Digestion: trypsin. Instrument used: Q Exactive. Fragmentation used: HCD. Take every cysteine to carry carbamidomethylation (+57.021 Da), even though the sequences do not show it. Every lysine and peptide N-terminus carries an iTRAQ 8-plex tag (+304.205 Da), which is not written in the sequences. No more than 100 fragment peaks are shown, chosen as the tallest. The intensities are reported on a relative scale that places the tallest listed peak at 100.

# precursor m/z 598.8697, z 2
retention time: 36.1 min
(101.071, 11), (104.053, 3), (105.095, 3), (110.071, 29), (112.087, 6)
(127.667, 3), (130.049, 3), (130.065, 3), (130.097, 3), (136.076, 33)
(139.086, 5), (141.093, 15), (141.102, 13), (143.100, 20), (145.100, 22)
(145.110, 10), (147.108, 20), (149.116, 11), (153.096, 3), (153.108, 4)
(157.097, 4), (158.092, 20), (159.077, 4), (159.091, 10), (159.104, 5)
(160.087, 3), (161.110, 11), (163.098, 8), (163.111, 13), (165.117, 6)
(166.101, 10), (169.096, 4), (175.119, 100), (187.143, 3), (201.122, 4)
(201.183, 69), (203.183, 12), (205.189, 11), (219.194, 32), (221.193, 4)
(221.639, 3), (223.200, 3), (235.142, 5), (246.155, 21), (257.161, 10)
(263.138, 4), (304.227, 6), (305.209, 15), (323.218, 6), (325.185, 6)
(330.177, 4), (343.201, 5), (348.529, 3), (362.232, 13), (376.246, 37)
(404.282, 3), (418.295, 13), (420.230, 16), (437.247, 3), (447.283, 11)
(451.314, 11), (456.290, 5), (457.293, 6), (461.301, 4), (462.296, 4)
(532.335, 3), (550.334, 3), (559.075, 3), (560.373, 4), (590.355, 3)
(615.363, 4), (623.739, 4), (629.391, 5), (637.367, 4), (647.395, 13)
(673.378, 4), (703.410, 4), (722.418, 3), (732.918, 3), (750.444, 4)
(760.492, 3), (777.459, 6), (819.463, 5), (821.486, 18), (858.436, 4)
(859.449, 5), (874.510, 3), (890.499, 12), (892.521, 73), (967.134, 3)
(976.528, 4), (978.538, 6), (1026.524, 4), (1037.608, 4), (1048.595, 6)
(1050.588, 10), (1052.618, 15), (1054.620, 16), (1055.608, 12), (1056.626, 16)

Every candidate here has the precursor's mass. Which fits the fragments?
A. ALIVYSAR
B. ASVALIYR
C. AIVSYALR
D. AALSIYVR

AALSIYVR, option D. How many b and y ions does each candidate match? 4 for A, 3 for B, 3 for C and 11 for D.

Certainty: 99%
Interpreted peaks: 112.087 = imm. R-NH3, 136.076 = imm. Y, 158.092 = y1-NH3, 175.119 = y1, 257.161 = y2-NH3, 305.209 = intact tag, 376.246 = b1, 420.230 = y3-NH3, 437.247 = y3, 447.283 = b2, 550.334 = y4, 560.373 = b3, 590.355 = parent-NH3++, 629.391 = b4-H2O, 637.367 = y5, 647.395 = b4, 750.444 = y6, 760.492 = b5, 821.486 = y7